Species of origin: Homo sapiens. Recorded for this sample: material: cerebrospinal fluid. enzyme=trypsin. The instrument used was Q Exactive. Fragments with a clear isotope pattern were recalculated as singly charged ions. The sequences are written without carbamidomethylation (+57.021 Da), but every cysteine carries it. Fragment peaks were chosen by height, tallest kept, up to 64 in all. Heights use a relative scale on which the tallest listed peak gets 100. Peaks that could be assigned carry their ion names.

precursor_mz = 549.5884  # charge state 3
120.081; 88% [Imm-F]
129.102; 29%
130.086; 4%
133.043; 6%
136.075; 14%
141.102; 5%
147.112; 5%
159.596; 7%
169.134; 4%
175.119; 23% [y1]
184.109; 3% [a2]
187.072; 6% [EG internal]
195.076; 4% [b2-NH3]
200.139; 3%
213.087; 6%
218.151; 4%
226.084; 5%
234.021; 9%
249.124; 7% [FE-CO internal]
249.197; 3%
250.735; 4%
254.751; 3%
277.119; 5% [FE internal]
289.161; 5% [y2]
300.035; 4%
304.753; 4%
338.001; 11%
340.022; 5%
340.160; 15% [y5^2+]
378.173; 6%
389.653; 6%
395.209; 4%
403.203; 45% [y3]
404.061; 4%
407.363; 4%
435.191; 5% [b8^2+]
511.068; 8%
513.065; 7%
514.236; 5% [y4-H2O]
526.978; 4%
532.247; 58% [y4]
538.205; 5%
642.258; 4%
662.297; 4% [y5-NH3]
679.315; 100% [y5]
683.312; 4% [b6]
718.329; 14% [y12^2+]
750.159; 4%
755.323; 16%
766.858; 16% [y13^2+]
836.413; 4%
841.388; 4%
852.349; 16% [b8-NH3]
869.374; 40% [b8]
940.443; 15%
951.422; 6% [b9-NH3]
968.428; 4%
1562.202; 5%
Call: NPARDEEGVFENNR
Est. probability: 99%
Elemental formula: C67H103N23O26; Calculated mass: 1645.7445 Da; Explained intensity: 66%; Cleavages seen: 9 of 13; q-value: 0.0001; Species: Homo sapiens